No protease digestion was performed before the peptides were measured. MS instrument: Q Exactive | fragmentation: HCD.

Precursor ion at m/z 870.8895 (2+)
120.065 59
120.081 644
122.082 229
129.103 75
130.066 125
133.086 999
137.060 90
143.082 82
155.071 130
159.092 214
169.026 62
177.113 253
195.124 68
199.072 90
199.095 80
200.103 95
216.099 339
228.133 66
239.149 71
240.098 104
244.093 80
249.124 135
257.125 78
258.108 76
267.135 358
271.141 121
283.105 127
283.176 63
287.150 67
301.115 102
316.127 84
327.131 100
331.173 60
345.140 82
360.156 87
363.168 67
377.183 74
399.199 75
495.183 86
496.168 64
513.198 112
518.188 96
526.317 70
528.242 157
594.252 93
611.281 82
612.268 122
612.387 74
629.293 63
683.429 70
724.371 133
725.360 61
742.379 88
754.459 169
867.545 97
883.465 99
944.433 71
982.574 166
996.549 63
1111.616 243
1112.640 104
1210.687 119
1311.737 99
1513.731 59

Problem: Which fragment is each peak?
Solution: 120.065 -> y1, 120.081 -> imm F, 143.082 -> b2, 159.092 -> imm W, 249.124 -> y2-H2O, 267.135 -> y2, 271.141 -> b3, 327.131 -> int(ESQ-H2O), 345.140 -> int(ESQ), 363.168 -> int(SQF), 377.183 -> y3-H2O, 399.199 -> b4, 518.188 -> int(SDWE), 528.242 -> b5, 611.281 -> b6-H2O, 612.268 -> b6-NH3, 629.293 -> b6, 724.371 -> b7-H2O, 742.379 -> b7, 944.433 -> b9

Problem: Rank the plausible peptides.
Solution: AAQQETLSDWESQFT
Confidence: 99%

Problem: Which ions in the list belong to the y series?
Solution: y1 and y2.

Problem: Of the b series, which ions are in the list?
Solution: b2, b3, b4, b5, b6, b7 and b9.